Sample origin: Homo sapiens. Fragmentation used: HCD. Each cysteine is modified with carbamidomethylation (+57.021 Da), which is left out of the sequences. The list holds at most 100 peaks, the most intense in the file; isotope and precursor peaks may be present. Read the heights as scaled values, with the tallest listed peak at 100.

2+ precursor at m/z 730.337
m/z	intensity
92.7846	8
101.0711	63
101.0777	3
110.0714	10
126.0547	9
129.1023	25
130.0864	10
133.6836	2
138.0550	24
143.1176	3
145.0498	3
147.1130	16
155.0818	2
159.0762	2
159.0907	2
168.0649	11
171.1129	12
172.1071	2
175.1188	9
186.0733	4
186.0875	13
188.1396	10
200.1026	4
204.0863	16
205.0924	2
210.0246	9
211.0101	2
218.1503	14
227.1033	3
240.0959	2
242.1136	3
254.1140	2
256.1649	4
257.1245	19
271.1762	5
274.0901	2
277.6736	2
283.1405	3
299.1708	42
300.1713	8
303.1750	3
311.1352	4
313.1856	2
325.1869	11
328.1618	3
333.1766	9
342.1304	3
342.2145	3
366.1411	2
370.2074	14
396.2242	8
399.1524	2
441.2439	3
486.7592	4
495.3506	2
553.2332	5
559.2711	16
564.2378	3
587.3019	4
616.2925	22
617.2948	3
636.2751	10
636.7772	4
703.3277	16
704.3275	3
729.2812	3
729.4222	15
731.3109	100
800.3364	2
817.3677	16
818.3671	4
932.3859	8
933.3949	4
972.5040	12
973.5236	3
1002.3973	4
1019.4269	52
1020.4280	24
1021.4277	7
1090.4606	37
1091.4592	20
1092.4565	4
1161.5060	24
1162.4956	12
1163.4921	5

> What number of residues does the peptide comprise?
It contains 15 residues.

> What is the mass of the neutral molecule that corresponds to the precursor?
1458.659 Da, which is the difference m/z − 1.00728 multiplied by 2.

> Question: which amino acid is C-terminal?
The residue is lysine (K).

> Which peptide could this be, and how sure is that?
  LGQAASDNSGPEDAK: 99%

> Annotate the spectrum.
- 101.0711: imm. Q
- 129.1023: y1-H2O+
- 130.0864: y1-NH3+
- 143.1176: a2+
- 147.1130: y1+
- 155.0818: int. GP
- 159.0762: int. AS
- 171.1129: b2+
- 172.1071: int. QA-CO
- 186.0875: int. GQ
- 200.1026: int. QA
- 218.1503: y2+
- 227.1033: int. PE
- 242.1136: int. SGP
- 257.1245: int. GQA
- 271.1762: a3+
- 299.1708: b3+
- 300.1713: b3+ M+1
- 328.1618: int. GQAA
- 333.1766: y3+
- 342.1304: int. PED
- 342.2145: a4+
- 370.2074: b4+
- 399.1524: int. GPED
- 441.2439: b5+
- 559.2711: y5+
- 616.2925: y6+
- 617.2948: y6+ M+1
- 636.2751: y13-H2O++
- 636.7772: y13-H2O++ M+1
- 703.3277: y7+
- 704.3275: y7+ M+1
- 800.3364: y8-NH3+
- 817.3677: y8+
- 818.3671: y8+ M+1
- 932.3859: y9+
- 933.3949: y9+ M+1
- 1002.3973: y10-NH3+
- 1019.4269: y10+
- 1020.4280: y10+ M+1
- 1021.4277: y10+ M+2
- 1090.4606: y11+
- 1091.4592: y11+ M+1
- 1092.4565: y11+ M+2
- 1161.5060: y12+

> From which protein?
BOS complex subunit NOMO1 (NOMO1, Q15155), residues 1197 to 1211; the same sequence is also encoded elsewhere (other genes: 2).

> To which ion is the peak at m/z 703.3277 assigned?
Ion y7+ is the peak at m/z 703.3277: the last 7 residues (SGPEDAK), charge 1+.

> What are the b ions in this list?
b2, b3, b4 and b5.

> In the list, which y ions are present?
y1, y2, y3, y5, y6, y7, y8, y9, y10, y11 and y12.